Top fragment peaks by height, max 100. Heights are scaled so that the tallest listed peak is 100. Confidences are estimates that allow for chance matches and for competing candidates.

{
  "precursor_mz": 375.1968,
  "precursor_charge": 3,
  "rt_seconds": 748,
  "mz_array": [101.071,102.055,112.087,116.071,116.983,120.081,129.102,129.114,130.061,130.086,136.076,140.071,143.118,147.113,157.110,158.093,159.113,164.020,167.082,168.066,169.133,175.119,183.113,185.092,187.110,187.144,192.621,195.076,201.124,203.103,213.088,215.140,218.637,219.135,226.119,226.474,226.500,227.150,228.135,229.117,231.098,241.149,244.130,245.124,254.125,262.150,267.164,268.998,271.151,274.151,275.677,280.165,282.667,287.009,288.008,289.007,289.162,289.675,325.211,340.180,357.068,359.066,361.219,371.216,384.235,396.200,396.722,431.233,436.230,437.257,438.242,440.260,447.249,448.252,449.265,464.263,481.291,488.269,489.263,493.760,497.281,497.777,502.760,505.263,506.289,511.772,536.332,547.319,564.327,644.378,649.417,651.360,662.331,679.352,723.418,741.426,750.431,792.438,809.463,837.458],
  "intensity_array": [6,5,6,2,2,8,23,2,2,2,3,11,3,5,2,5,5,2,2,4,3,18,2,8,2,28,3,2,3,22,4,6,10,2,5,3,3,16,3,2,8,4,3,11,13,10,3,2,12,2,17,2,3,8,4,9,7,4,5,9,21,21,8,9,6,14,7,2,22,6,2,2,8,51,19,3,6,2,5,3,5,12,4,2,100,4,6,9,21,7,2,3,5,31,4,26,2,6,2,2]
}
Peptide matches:
1. TETLDKFNR - 99%
Modified residues: none
Molecular formula: C48H78N14O17
Precursor error: +1.5 ppm
Matched intensity: 26%
Backbone bonds with an ion: 8 of 8
Organism: Saccharomyces cerevisiae
Measured neutral mass: 1122.569 Da
Residues whose order the peaks leave open: none
Fragment assignments: 175.12: y1, 289.16: y2, 436.23: y3, 564.33: y4, 282.67: y4²⁺, 679.35: y5, 340.18: y5²⁺, 792.44: y6, 396.72: y6²⁺, 447.25: y7²⁺, 511.77: y8²⁺, 231.10: b2, 157.11: y1-H2O, 158.09: y1-NH3, 271.15: y2-H2O, 274.15: y4-NH3²⁺, 662.33: y5-NH3, 438.24: y7-H2O²⁺, 502.76: y8-H2O²⁺, 213.09: b2-H2O, 203.10: a2, 102.06: imm(E), 112.09: imm(R-NH3), 120.08: imm(F), 129.11: imm(R)

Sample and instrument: The sample under study is from Saccharomyces cerevisiae. Experimental condition: strain: W303 background; material: cell extract immunoprecipitate; time: mid S-phase; extract: IgG immunoprecipitation, gel lane cut into 40 slices. The protease used was trypsin. Instrument: Orbitrap Exploris 480.